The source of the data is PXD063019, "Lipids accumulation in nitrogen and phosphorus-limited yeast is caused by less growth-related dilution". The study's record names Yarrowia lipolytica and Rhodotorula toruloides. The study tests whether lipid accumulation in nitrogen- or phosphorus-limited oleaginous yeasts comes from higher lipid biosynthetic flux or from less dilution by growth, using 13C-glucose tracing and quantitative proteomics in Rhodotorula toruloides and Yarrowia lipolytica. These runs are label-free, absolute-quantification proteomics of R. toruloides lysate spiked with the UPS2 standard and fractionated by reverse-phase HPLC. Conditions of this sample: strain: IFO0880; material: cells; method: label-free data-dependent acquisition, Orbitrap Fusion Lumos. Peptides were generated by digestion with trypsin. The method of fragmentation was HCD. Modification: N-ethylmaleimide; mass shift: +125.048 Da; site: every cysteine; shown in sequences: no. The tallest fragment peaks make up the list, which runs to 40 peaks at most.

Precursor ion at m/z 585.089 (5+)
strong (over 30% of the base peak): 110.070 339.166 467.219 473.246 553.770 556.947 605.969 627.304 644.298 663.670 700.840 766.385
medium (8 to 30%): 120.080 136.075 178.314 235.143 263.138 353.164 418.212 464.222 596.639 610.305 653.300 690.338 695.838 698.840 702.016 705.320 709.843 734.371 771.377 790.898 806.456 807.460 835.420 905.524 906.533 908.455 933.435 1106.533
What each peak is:
* 473.246 = y4
* 610.305 = y5
* 835.420 = y7
* 418.212 = y7++
* 1106.533 = y10
* 553.770 = y10++
* 627.304 = y11++
* 695.838 = y12++
* 464.222 = y12+++
* 663.670 = y18+++
* 702.016 = y19+++
* 705.320 = b5
* 353.164 = b5++
* 933.435 = b7
* 467.219 = b7++
* 653.300 = b11++
* 709.843 = b12++
* 766.385 = b13++
* 556.947 = b14+++
* 908.455 = b15++
* 605.969 = b15+++
* 771.377 = b20+++
* 644.298 = b11-H2O++
* 700.840 = b12-H2O++
* 110.070 = imm H
* 120.080 = imm F
Proposed sequence: [Gln->pyro-Glu]-QRNWHLDPSTSLLHFPSSPQHPSNR
Estimated confidence: strong
Could also be: n/a
Monoisotopic mass: 2920.4117 Da
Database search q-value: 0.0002